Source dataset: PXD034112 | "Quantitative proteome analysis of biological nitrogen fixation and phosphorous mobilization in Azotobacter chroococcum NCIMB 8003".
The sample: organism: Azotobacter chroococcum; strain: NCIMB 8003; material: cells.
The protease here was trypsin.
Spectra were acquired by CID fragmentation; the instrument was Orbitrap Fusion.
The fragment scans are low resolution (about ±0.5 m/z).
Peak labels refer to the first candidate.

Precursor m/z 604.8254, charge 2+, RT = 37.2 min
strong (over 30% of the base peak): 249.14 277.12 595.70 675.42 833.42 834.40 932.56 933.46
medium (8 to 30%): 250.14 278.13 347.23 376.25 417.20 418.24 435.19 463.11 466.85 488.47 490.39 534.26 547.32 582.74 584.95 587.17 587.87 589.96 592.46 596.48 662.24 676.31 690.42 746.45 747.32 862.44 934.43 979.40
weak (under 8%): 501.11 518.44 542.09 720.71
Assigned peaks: y3 347.23; y4 418.24; y5 547.32; y6 675.42; y7 746.45; y8 833.42; y8 2+ 417.20; y9 932.56; y9 2+ 466.85; b2 277.12; b3 376.25; b5 534.26; b6 662.24; b8 862.44; a2 249.14; a4 435.19; precursor-H2O 2+ 595.70; y6 13C 676.31; y7 13C 747.32; y8 13C 834.40; y9 13C 933.46
Proposed peptide: YLVSAQEATAR (confidence 99%)
Modifications: none | Molecular formula: C52H85N15O18 | Cleavages seen: 7 of 10 | Precursor neutral mass: 1207.636 Da